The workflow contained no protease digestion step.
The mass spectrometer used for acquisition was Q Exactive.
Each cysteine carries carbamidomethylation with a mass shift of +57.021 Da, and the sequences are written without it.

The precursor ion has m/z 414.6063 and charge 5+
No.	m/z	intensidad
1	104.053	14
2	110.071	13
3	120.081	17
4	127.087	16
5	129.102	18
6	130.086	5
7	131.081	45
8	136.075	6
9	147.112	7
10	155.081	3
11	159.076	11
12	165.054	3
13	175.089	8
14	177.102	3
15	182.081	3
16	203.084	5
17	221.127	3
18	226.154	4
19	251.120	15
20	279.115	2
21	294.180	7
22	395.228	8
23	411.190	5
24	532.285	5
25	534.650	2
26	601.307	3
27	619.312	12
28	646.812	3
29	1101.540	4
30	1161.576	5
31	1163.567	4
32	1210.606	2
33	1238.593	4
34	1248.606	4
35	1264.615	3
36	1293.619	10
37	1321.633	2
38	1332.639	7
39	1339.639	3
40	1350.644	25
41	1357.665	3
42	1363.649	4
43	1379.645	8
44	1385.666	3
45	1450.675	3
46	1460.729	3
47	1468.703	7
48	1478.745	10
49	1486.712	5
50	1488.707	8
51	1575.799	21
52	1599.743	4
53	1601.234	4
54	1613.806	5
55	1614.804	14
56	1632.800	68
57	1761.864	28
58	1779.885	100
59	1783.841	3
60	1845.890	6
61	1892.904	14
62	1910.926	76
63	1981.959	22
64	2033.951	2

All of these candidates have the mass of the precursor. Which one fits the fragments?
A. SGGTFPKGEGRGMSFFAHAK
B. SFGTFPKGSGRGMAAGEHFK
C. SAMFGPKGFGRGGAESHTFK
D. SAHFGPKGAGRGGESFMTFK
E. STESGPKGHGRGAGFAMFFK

Candidate C. Matched ions (b and y): 2 for A, 3 for B, 16 for C, 6 for D and 4 for E.

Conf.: very strong
Assignments: imm. M (104.053), imm. H (110.071), imm. F (120.081), GP-CO internal (127.087), y1-H2O (129.102), y1-NH3 (130.086), a2 (131.081), y1 (147.112), GP internal (155.081), b2 (159.076), AM-CO internal (175.089), AM internal (203.084), PK internal (226.154), MF-CO internal (251.120), MF internal (279.115), y2 (294.180), y3 (395.228), y4 (532.285), y5-H2O (601.307), y5 (619.312), y12 (1293.619), b14 (1321.633), y13-H2O (1332.639), y13 (1350.644), b15 (1450.675), y14-H2O (1460.729), y14 (1478.745), y15 (1575.799), y16-H2O (1614.804), y16 (1632.800), y17-H2O (1761.864), y17 (1779.885), y18-H2O (1892.904), y18 (1910.926), y19 (1981.959)